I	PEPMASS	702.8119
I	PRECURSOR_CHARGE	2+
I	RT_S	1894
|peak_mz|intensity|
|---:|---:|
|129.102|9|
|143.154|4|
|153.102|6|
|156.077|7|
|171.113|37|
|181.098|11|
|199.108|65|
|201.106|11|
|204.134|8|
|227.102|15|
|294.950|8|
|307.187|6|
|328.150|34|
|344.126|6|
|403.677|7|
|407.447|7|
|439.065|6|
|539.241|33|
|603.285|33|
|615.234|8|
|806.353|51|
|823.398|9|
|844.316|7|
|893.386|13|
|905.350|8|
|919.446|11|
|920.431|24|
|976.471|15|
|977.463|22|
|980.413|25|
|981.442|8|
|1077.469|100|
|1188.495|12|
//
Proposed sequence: TPQ[Deamidated]PSSPMDQMGK (99%)
Molecular formula: C57H93N15O22S2; Monoisotopic mass: 1403.6061 Da; Cleavages seen: 6 of 12; Source protein: AT-rich interactive domain-containing protein 1A (ARID1A, O14497); Residues: 377-389; Taxon: Homo sapiens; Precursor neutral mass: 1403.609 Da; Residues the ladder does not order: T1-P2, P7-M11, G12-K13
Peak annotations:
y_1-H2O	129.102
a_2	171.113
b_2-H2O	181.098
b_2	199.108
y_2	204.134
int PQ[Deamidated]	227.102
b_3	328.150
int PMD	344.126
y_7²⁺	403.677
y_10²⁺	539.241
y_7	806.353
y_8	893.386
y_9	980.413
y_10	1077.469
y_11-H2O	1188.495

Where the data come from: Biological source: Homo sapiens. Proteins were digested with trypsin. Precursors were fragmented using HCD.